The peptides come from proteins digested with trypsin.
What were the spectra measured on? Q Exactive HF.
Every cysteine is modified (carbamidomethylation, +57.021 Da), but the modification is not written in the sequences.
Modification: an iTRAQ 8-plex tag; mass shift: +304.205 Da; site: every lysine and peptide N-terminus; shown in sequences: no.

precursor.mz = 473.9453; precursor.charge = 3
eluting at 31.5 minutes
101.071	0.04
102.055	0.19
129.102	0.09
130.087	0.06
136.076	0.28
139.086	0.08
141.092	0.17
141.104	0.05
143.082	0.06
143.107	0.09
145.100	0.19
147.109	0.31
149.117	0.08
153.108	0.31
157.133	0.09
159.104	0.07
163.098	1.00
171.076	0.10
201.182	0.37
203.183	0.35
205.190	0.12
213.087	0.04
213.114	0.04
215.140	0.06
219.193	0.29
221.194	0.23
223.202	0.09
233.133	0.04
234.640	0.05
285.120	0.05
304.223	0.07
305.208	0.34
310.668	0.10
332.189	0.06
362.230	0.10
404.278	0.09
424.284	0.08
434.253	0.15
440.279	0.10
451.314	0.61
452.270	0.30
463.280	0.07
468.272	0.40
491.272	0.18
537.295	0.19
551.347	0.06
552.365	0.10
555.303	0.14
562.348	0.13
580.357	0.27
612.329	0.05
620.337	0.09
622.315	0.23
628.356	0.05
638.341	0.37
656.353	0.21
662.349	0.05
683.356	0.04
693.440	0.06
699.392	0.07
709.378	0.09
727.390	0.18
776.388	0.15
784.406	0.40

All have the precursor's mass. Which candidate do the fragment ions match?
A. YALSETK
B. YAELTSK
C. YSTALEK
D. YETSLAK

The answer is YSTALEK, option C.

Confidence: near certain
Peaks accounted for: 451.314 [y1+]; 580.357 [y2+]; 693.440 [y3+]; 468.272 [b1+]; 555.303 [b2+]; 656.353 [b3+]; 727.390 [b4+]; 562.348 [y2-H2O+]; 537.295 [b2-H2O+]; 638.341 [b3-H2O+]; 709.378 [b4-H2O+]; 440.279 [a1+]; 628.356 [a3+]; 699.392 [a4+]; 102.055 [imm(E)]; 136.076 [imm(Y)]; 305.208 [whole tag]